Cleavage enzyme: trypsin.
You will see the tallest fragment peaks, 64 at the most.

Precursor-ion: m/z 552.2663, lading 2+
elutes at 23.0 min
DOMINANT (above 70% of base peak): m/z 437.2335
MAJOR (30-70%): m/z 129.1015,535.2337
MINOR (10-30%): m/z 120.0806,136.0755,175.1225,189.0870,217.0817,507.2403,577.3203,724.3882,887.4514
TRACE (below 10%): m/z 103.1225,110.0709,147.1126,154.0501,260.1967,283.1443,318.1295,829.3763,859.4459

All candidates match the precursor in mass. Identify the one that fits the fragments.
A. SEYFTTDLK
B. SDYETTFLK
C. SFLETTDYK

A, peptide SEYFTTDLK. Matches (b and y ions) = 6 for A, 2 for B and 1 for C.

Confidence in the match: 0.99
Peak identities: 120.0806: F immonium, 129.1015: y1-H2O+, 136.0755: Y immonium, 147.1126: y1+, 189.0870: a2+, 217.0817: b2+, 260.1967: y2+, 318.1295: int(TTD), 577.3203: y5+, 724.3882: y6+, 887.4514: y7+